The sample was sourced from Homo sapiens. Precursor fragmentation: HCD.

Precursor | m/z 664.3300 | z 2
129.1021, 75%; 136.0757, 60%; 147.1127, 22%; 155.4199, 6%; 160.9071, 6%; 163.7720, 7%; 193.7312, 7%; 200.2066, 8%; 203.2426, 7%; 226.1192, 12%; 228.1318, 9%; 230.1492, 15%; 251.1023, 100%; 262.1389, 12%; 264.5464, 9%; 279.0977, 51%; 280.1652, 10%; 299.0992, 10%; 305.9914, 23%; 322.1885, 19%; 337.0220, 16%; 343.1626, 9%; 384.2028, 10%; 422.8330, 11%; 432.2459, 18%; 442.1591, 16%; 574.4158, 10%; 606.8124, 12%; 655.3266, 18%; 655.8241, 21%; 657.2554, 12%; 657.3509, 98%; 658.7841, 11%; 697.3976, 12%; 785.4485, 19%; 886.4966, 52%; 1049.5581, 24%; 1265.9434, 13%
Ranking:
- DYYTKPQGLDK [firm]
Chemical formula: C60H90N14O20 | Precursor error: -0.1 ppm | Share of listed intensity explained: 73% | Bond coverage: 8 of 10 | Protein's organism: Homo sapiens | Residues whose order the peaks leave open: P6-Q7, G8-L9
Labelled peaks:
129.1021, 75% <y1-H2O>; 136.0757, 60% <immonium Y>; 147.1127, 22% <y1>; 155.4199, 6% <?>; 160.9071, 6% <?>; 163.7720, 7% <?>; 193.7312, 7% <?>; 200.2066, 8% <?>; 203.2426, 7% <?>; 226.1192, 12% <int. PQ>; 228.1318, 9% <?>; 230.1492, 15% <int. TK>; 251.1023, 100% <a2>; 262.1389, 12% <y2>; 264.5464, 9% <?>; 279.0977, 51% <b2>; 280.1652, 10% <?>; 299.0992, 10% <?>; 305.9914, 23% <?>; 322.1885, 19% <?>; 337.0220, 16% <?>; 343.1626, 9% <?>; 384.2028, 10% <?>; 422.8330, 11% <?>; 432.2459, 18% <y4>; 442.1591, 16% <b3>; 574.4158, 10% <?>; 606.8124, 12% <y10^2+>; 655.3266, 18% <parent-H2O^2+>; 655.8241, 21% <parent-H2O^2+ 13C>; 657.2554, 12% <?>; 657.3509, 98% <y6>; 658.7841, 11% <?>; 697.3976, 12% <?>; 785.4485, 19% <y7>; 886.4966, 52% <y8>; 1049.5581, 24% <y9>; 1265.9434, 13% <?>